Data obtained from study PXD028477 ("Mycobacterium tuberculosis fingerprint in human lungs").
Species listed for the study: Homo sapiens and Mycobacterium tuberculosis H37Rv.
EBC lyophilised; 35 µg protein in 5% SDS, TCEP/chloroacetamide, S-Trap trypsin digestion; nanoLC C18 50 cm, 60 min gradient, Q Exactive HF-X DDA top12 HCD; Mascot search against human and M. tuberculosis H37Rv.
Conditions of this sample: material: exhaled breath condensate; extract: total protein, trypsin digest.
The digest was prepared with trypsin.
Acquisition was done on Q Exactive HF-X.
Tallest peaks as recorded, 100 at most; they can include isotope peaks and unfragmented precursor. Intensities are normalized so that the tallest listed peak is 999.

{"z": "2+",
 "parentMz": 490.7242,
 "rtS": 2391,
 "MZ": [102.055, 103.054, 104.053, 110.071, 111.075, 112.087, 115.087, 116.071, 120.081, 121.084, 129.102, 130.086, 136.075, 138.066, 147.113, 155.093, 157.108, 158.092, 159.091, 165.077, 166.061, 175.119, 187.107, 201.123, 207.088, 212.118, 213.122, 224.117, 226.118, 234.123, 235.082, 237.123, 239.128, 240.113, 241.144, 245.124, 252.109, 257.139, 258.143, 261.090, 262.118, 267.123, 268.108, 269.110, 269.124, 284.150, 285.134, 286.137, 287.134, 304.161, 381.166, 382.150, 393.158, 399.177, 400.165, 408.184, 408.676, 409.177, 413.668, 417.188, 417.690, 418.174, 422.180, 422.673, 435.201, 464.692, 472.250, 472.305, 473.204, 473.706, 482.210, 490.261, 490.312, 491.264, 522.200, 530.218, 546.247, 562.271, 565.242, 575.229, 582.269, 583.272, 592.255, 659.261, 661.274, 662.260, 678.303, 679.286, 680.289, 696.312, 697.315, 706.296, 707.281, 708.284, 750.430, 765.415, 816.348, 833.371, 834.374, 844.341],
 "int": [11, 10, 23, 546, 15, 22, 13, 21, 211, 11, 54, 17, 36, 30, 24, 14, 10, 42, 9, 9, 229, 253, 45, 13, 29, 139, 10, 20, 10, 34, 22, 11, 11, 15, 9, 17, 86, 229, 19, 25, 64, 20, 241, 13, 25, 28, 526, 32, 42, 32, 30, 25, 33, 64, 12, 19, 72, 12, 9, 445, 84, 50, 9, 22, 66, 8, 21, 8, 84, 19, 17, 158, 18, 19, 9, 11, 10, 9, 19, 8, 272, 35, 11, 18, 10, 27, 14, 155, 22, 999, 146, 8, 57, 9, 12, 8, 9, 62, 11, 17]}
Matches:
1. FHNFMER - 99%
Modifications: none; Explained intensity: 74%; Backbone bonds with an ion: 6 of 6; Protein's organism: Homo sapiens; Peptide ends: one end was not made by the enzyme
Marked peaks:
102.055,imm E
104.053,imm M
110.071,imm H
111.075,imm H iso1
112.087,imm R-NH3
120.081,imm F
121.084,imm F iso1
157.108,y1-H2O
158.092,y1-NH3
175.119,y1
234.123,int. NF-CO
252.109,int. HN
257.139,a2
258.143,a2 iso1
261.090,int. ME
262.118,int. NF
267.123,b2-H2O
285.134,b2
286.137,b2 iso1
287.134,y2-NH3
304.161,y2
381.166,b3-H2O
382.150,b3-NH3
393.158,int. NFM
399.177,b3
408.184,y6-H2O++
408.676,y6-NH3++
409.177,y6-NH3++ iso1
417.188,y6++
417.690,y6++ iso1
418.174,y3-NH3
435.201,y3
482.210,parent-NH3++
522.200,int. NFME
530.218,int. HNFM
546.247,b4
565.242,y4-NH3
582.269,y4
583.272,y4 iso1
678.303,y5-H2O
679.286,y5-NH3
680.289,y5-NH3 iso1
696.312,y5
697.315,y5 iso1
816.348,y6-NH3
833.371,y6
834.374,y6 iso1